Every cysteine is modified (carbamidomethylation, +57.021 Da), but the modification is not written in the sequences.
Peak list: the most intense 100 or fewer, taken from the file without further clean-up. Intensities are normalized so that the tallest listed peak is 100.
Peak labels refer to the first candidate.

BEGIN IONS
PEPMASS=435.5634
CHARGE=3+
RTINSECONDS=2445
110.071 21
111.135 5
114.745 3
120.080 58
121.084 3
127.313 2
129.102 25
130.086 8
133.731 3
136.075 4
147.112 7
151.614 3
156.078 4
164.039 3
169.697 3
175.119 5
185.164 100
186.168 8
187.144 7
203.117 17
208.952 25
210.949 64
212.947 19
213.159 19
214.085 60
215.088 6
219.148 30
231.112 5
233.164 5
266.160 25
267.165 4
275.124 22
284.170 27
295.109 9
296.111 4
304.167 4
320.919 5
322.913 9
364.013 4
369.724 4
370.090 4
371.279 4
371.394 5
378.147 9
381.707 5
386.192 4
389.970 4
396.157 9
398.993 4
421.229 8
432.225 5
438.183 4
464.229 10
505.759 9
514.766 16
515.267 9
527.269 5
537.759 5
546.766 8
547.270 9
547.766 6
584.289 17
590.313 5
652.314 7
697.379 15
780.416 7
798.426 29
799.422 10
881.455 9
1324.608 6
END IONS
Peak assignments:
mz,ion
147.112,y1 +K
284.170,y2 +H
421.229,y3 +H
584.289,y4 +Y
697.379,y5 +I
798.426,y6 +T
546.766,y8^2 +FM(+15.99)
213.159,b2 +IV
129.102,y1-18
130.086,y1-17
266.160,y2-18
780.416,y6-18
881.455,y7-64
464.229,y7-18^2
514.766,y8-64^2
537.759,y8-18^2
185.164,a2
275.124,int(HH)
295.109,int(FM(+15.99))
378.147,int(FM(+15.99)T-18)
396.157,int(FM(+15.99)T)
438.183,int(YHH)
110.071,imm H
120.080,imm F
136.075,imm Y
121.084,imm F isotope
186.168,a2 isotope
267.165,y2-18 isotope
515.267,y8-64^2 isotope
547.270,y8^2 isotope
547.766,y8^2 2nd isotope
799.422,y6 isotope
Plausible peptides:
1. IVFM(+15.99)TIYHHK - firm
Share of listed intensity explained: 59% | From protein: Isopentenyl-diphosphate delta-isomerase 2 (IDI2, Q9BXS1) | Protein positions: 128-137 | Organism: Homo sapiens | Precursor neutral mass: 1303.668 Da | Stretches of unproven order: I1-V2, F3-M4

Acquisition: The sample material stems from Homo sapiens. Fragmented by HCD.